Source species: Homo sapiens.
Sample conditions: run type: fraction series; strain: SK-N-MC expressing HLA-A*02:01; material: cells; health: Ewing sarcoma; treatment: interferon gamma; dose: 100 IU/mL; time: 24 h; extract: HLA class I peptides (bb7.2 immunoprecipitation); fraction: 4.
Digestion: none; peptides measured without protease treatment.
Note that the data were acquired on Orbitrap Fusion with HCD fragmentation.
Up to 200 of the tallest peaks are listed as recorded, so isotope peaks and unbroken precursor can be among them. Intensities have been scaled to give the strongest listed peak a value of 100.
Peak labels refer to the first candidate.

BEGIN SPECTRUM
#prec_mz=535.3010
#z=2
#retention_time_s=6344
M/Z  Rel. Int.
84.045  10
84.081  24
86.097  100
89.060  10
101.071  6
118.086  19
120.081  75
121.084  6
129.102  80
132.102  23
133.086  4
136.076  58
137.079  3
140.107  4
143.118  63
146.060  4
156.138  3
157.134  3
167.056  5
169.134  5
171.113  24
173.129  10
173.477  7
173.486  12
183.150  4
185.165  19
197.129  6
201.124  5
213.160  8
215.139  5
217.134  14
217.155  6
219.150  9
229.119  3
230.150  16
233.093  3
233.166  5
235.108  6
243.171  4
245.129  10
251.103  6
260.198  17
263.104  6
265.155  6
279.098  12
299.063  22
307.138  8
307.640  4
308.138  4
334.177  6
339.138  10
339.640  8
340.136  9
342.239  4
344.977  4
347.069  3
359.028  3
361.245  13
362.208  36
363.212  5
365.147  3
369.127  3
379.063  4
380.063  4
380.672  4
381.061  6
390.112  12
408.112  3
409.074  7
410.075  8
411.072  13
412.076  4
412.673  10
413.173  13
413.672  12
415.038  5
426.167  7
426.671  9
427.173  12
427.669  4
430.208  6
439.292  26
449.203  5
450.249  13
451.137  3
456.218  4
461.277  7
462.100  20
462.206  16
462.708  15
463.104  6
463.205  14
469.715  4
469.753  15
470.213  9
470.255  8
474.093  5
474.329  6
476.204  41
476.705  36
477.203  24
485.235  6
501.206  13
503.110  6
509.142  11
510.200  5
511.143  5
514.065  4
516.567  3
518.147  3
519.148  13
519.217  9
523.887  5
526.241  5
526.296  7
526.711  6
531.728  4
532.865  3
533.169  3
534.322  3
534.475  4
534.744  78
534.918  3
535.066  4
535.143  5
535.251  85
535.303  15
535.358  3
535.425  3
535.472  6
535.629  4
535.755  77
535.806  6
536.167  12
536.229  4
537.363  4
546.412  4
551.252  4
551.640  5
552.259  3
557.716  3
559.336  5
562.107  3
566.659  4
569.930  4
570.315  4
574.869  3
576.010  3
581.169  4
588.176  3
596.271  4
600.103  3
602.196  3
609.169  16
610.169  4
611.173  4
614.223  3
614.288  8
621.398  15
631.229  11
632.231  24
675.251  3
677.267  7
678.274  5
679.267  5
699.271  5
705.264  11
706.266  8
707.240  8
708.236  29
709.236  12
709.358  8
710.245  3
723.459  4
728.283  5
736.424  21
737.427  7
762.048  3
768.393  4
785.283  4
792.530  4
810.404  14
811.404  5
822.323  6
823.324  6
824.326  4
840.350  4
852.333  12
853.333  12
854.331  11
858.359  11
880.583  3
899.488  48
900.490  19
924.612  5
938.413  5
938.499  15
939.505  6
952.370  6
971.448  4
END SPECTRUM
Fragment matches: y1 132.102 | y2 260.198 | y3 361.245 | y4 474.329 | y5 621.398 | y6 736.424 | y7 899.488 | y7++ 450.249 | b2 171.113 | b3 334.177 | b4 449.203 | b5 596.271 | b6 709.358 | b7 810.404 | b8 938.499 | b8++ 469.753 | y2-NH3 243.171 | a2 143.118 | precursor-H2O++ 526.296 | precursor++ 535.303 | int FLT 362.208 | int YDF 426.167 | immonium K-NH3 84.081 | immonium L/I 86.097 | immonium F 120.081 | immonium Y 136.076 | immonium F isotope 121.084 | immonium Y isotope 137.079 | int FLT isotope 363.212 | b8++ isotope 470.255 | y6 isotope 737.427 | b7 isotope 811.404 | y7 isotope 900.490 | b8 isotope 939.505
Call: GLYDFLTKL 0.99
PTMs: none; Calculated monoisotopic mass: 1068.5855 Da; Share of listed intensity explained: 31%; Protein: Teneurin-1 (TENM1, Q9UKZ4); Protein positions: 2362-2370; Measured neutral mass: 1068.587 Da